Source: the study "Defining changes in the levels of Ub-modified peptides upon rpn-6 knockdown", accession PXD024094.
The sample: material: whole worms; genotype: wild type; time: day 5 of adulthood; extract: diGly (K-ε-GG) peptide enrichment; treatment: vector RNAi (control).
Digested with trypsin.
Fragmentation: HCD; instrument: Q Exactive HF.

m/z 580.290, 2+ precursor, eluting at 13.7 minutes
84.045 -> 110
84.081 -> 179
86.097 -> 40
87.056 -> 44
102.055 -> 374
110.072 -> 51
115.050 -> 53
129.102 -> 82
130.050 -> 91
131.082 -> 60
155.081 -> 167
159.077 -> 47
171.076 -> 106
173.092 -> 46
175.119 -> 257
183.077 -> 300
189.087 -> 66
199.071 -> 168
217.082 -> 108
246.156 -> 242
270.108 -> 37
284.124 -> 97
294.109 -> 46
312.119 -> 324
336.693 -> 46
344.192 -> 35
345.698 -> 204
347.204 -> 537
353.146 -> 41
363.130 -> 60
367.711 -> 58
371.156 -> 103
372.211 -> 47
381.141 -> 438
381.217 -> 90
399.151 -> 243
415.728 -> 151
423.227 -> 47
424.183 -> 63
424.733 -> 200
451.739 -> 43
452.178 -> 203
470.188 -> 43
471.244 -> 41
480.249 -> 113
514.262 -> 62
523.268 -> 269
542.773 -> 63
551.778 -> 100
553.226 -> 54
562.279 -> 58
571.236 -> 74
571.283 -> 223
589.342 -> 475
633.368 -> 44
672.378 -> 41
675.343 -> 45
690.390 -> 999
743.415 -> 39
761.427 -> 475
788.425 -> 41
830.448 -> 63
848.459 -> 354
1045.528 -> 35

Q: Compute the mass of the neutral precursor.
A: It comes to 1158.565 Da, via (m/z − 1.00728) × 2.

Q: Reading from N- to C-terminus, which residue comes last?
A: That is arginine (R).

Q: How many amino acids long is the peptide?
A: 10 residues in total.

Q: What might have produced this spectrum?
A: [-17.0265]-QAESATK[+114.0429]TAR
Confidence: very strong
Other contenders: none

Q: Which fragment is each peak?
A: 175.119 [y_1], 246.156 [y_2], 347.204 [y_3], 589.342 [y_4], 690.390 [y_5], 345.698 [y_5++], 761.427 [y_6], 381.217 [y_6++], 848.459 [y_7], 424.733 [y_7++], 183.077 [b_2], 312.119 [b_3], 399.151 [b_4], 470.188 [b_5], 571.236 [b_6], 672.378 [y_5-H2O], 336.693 [y_5-H2O++], 743.415 [y_6-H2O], 372.211 [y_6-H2O++], 830.448 [y_7-H2O], 415.728 [y_7-H2O++], 480.249 [y_8-H2O++], 294.109 [b_3-H2O], 381.141 [b_4-H2O], 452.178 [b_5-H2O], 553.226 [b_6-H2O], 84.045 [a_1], 155.081 [a_2], 284.124 [a_3], 371.156 [a_4], 571.283 [parent-H2O++], 131.082 [internal-SA-CO], 159.077 [internal-SA], 173.092 [internal-AT], 189.087 [internal-ES-CO], 199.071 [internal-ES-H2O], 217.082 [internal-ES], 344.192 [internal-TK[+114.0429]], 102.055 [immonium E]

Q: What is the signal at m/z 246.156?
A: The peak at m/z 246.156 is the ion y_2, which here means the last 2 residues (AR), charge 1+.

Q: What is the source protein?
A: Endoplasmic reticulum transmembrane protein (4D656, G5EBI0), residues 137 to 146.

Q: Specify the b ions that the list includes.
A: b2, b3, b4, b5 and b6.